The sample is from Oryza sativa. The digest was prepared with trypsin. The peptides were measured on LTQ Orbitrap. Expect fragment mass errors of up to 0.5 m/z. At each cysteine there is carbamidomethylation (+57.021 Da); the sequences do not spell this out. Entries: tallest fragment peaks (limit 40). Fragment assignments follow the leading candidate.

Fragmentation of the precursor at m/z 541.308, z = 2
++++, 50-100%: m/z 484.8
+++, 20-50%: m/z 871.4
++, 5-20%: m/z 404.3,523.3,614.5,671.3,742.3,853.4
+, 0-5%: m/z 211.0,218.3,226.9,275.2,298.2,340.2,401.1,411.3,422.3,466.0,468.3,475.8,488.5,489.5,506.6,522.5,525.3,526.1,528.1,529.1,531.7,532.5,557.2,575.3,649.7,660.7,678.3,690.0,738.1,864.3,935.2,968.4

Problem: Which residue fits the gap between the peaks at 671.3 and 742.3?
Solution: The gap comes to 71.0. The residue that fits is alanine (A), residue mass 71.0.

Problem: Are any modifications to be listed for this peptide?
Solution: None to report.

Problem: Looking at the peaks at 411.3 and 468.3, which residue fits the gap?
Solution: They sit 57.0 apart, and that matches glycine (G) (residue mass 57.0).

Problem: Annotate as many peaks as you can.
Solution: 404.3 (y(3)), 671.3 (y(6)), 742.3 (y(7)), 871.4 (y(8)), 968.4 (y(9)), 484.8 (y(9)^2+), 211.0 (b(2)), 411.3 (b(4)), 468.3 (b(5)), 678.3 (b(7)), 864.3 (b(8)), 853.4 (y(8)-H2O)

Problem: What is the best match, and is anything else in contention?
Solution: LPEAGPIWAK
Confidence: 0.99

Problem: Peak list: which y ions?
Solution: y3, y6, y7, y8 and y9.

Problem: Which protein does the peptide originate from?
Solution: 2,4-dihydroxydec-2-ene-1,10-dioic acid aldolase (Os09g0529900, Q0J056), residues 129 to 138; number of other genes with the same peptide: 1.